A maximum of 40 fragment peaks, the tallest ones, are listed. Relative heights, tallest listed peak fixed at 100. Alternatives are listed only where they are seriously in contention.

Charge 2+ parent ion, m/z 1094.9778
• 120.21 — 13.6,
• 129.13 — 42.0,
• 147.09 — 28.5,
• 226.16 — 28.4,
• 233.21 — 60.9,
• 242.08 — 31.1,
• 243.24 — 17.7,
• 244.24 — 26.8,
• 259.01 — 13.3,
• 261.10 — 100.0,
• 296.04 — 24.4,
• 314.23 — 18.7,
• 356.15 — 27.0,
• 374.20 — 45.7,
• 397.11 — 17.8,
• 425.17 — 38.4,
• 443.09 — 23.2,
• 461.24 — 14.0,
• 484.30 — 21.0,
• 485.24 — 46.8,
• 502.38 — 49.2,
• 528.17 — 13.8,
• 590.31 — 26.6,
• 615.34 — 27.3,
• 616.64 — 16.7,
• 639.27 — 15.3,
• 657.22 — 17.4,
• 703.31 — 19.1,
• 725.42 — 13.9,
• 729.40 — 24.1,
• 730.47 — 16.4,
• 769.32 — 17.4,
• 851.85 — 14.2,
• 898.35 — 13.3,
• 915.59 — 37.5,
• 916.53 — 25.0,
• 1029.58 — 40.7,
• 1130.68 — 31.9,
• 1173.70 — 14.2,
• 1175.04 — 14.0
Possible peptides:
1. LFES[Phospho]DEEETNGENIQINK (prob. 98%)
Elemental formula: C88H138N23O40P
Calculated monoisotopic mass: 2187.9209 Da
Precursor error: +9.2 ppm
Intensity explained: 60%
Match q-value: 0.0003
From protein: U3 small nucleolar RNA-associated protein 14 (UTP14, Q04500)
Annotation:
• 120.21 — 13.6 <immonium F>,
• 129.13 — 42.0 <y1-H2O>,
• 147.09 — 28.5 <y1>,
• 226.16 — 28.4 <none>,
• 233.21 — 60.9 <a2>,
• 242.08 — 31.1 <none>,
• 243.24 — 17.7 <none>,
• 244.24 — 26.8 <none>,
• 259.01 — 13.3 <none>,
• 261.10 — 100.0 <y2 or b2>,
• 296.04 — 24.4 <none>,
• 314.23 — 18.7 <none>,
• 356.15 — 27.0 <y3-H2O>,
• 374.20 — 45.7 <y3>,
• 397.11 — 17.8 <none>,
• 425.17 — 38.4 <none>,
• 443.09 — 23.2 <none>,
• 461.24 — 14.0 <none>,
• 484.30 — 21.0 <y4-H2O>,
• 485.24 — 46.8 <y4-NH3>,
• 502.38 — 49.2 <y4>,
• 528.17 — 13.8 <none>,
• 590.31 — 26.6 <none>,
• 615.34 — 27.3 <y5>,
• 616.64 — 16.7 <none>,
• 639.27 — 15.3 <none>,
• 657.22 — 17.4 <none>,
• 703.31 — 19.1 <b6-H3PO4>,
• 725.42 — 13.9 <none>,
• 729.40 — 24.1 <y6>,
• 730.47 — 16.4 <none>,
• 769.32 — 17.4 <none>,
• 851.85 — 14.2 <none>,
• 898.35 — 13.3 <y8-NH3>,
• 915.59 — 37.5 <y8>,
• 916.53 — 25.0 <y8+i>,
• 1029.58 — 40.7 <y9>,
• 1130.68 — 31.9 <y10>,
• 1173.70 — 14.2 <none>,
• 1175.04 — 14.0 <none>

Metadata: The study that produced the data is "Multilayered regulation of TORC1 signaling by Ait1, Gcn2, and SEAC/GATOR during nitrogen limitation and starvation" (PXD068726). The sample derives from Saccharomyces cerevisiae. Proteolytic enzyme: trypsin. Data were collected on Orbitrap Fusion Lumos. MS2 resolution: low (0.5 m/z tolerance).